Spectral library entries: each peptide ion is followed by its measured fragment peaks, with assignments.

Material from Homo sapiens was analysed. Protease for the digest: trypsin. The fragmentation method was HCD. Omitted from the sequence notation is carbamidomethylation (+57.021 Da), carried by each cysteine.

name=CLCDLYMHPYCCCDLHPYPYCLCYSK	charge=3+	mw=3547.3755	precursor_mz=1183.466
"Product m/z","height (%)","assignment"
"110.072","82","imm H"
"129.102","21","y1-H2O"
"130.086","11","y1-NH3"
"133.043","29","a1"
"136.076","24","imm Y"
"147.113","15","y1"
"155.118","6",""
"166.061","7",""
"216.134","8","y2-H2O"
"229.100","7",""
"233.128","20","internal PY-CO"
"234.145","31","y2"
"235.119","15","internal HP"
"246.127","82","a2"
"251.150","18","internal LH"
"261.123","10","internal PY"
"274.121","38","b2"
"276.065","11","internal CD"
"380.171","8",""
"389.148","20","internal LCD"
"397.208","23","y3"
"421.154","10","internal PYC"
"432.170","7","internal YMH"
"434.152","23","b3"
"458.169","9",""
"502.228","6",""
"532.153","7",""
"545.738","9","y8++"
"549.179","41","b4"
"557.238","26","y4"
"571.255","6",""
"634.268","14","a5"
"645.240","6",""
"662.264","19","b5"
"670.323","12","y5"
"735.322","11","y11-H2O++"
"744.327","9","y11++"
"794.349","6","internal PYPYCL"
"820.306","7",""
"825.326","17","b6"
"830.353","13","y6"
"856.240","12","internal PYCCCD"
"956.368","11","b7"
"969.328","6",""
"975.317","6",""
"1065.431","14","a8"
"1077.401","8",""
"1078.391","12",""
"1085.909","11",""
"1090.468","64","y8"
"1093.427","39","b8"
"1099.908","18","b16++"
"1106.383","21",""
"1177.822","7",""
"1178.129","10",""
"1180.461","7",""
"1228.492","44","y18++"
"1253.532","11","y9"
"1288.014","9","y19-H2O++"
"1297.030","11",""
"1350.585","100","y10"
"1362.538","8","y20++"
"1444.072","9","y21++"
"1487.646","7","y11"
Match probability: 0.99

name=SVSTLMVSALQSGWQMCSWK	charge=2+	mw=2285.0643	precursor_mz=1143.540
"Product m/z","height (%)","assignment"
"120.081","13",""
"129.102","17","y1-H2O"
"130.086","15","y1-NH3"
"136.075","12",""
"147.113","29","y1"
"159.091","14","imm W"
"159.112","27","a2"
"175.118","17",""
"187.107","46","b2"
"215.138","17","internal TL"
"227.175","12",""
"256.129","12","b3-H2O"
"266.149","7",""
"282.181","16",""
"284.159","38","internal STL-H2O"
"302.171","26","internal STL"
"333.192","27","y2"
"339.166","49",""
"346.179","11","internal TLM"
"357.177","65","b4-H2O"
"375.187","7","b4"
"415.199","16",""
"420.223","31","y3"
"433.211","20","internal STLM"
"452.249","80",""
"460.276","17","a5"
"470.262","100","b5-H2O"
"488.271","30","b5"
"502.232","13",""
"514.268","18",""
"532.279","23",""
"569.335","7",""
"571.330","17",""
"580.254","72","y4"
"583.291","39",""
"601.300","69","b6-H2O"
"610.317","34",""
"619.315","34","b6"
"628.328","21",""
"700.368","23","b7-H2O"
"711.294","69","y5"
"718.376","12","b7"
"741.357","13",""
"759.370","17",""
"799.487","13",""
"822.328","17","y6-NH3"
"839.351","46","y6"
"858.427","17","b9-H2O"
"1025.435","28","y7"
"1082.455","59","y8"
"1104.764","7",""
"1169.483","91","y9"
"1280.520","32","y10-NH3"
"1297.540","39","y10"
"1372.758","13",""
"1410.631","45","y11"
"1412.608","16",""
"1481.653","28","y12"
"1482.675","30",""
"1483.658","7",""
"1568.693","74","y13"
"1570.674","31",""
"1667.741","20",""
"1798.764","12",""
Match probability: 0.99

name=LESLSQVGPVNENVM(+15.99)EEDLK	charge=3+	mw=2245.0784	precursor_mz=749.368
"Product m/z","height (%)","assignment"
"101.071","25","imm Q"
"102.055","41","imm E"
"110.072","28",""
"120.081","44",""
"127.087","28","internal GP-CO"
"129.066","11",""
"129.102","63","y1-H2O"
"130.086","55","y1-NH3"
"136.076","31",""
"147.113","100","y1"
"153.139","21",""
"155.082","49","internal GP"
"169.134","63","internal PV-CO"
"173.128","40","internal SL-CO"
"181.134","23",""
"197.128","33","internal PV"
"201.124","49","internal SL"
"209.129","41",""
"215.139","90","a2"
"216.097","42","internal SQ"
"226.155","24",""
"242.150","12",""
"243.134","90","b2"
"244.093","29","internal NE"
"254.150","21","internal VGP"
"260.197","49","y2"
"311.172","35","internal PVN"
"312.154","40","b3-H2O"
"330.164","49","b3"
"338.171","53",""
"355.163","12",""
"368.193","13","internal GPVN"
"375.224","29","y3"
"425.238","12","b4-H2O"
"451.258","19",""
"504.265","25","y4"
"521.152","21","internal M(+15.99)EED"
"573.311","11",""
"633.306","39","y5"
"658.338","28","b6"
"678.339","39",""
"716.341","43","y6-CH4SO"
"737.335","21",""
"745.343","27","y13++"
"757.411","20","b7"
"780.341","77","y6"
"782.342","12",""
"803.406","11",""
"814.423","27","b8"
"838.885","20",""
"879.400","32","y7"
"917.481","23",""
"929.454","23","y8-CH4SO"
"993.451","55","y8"
"1016.498","17",""
"1045.513","30",""
"1046.518","30",""
"1122.498","27","y9"
"1159.596","29",""
"1172.537","26","y10-CH4SO"
"1173.521","24",""
"1236.540","45","y10"
"1237.528","26",""
"1288.650","21",""
Match probability: 0.99